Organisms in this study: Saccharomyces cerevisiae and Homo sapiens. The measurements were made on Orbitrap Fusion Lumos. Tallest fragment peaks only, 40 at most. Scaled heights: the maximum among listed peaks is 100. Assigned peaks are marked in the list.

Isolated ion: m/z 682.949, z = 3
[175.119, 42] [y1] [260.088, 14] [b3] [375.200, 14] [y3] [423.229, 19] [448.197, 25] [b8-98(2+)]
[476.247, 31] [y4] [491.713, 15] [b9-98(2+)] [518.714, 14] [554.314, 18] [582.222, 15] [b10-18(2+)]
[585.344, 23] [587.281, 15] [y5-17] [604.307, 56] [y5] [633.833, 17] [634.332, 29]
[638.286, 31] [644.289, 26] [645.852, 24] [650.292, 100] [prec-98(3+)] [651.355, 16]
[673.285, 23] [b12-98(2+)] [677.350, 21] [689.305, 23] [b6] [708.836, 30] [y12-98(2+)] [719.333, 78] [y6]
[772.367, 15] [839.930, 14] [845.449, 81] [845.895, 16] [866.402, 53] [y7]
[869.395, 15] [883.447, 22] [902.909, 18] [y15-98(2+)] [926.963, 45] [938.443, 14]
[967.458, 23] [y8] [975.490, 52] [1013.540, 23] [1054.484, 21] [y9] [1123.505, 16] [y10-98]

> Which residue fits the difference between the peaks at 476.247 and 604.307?
The peaks are 128.060 apart, matching glutamine (Q) with residue mass 128.059.

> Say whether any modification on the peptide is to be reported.
Yes, list carbamidomethylation on C4 and phosphorylation on S8.

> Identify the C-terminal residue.
The residue is arginine (R).

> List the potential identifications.
SGDC[Carbamidomethyl]IRHS[Phospho]STFDQTAER
Est. probability: 0.95

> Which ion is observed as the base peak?
The annotation at m/z 650.292 is prec-98(3+), which stands for the whole peptide after loss of phosphoric acid.

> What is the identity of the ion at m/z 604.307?
The ion y5 accounts for m/z 604.307: the last 5 residues (QTAER), charge 1+.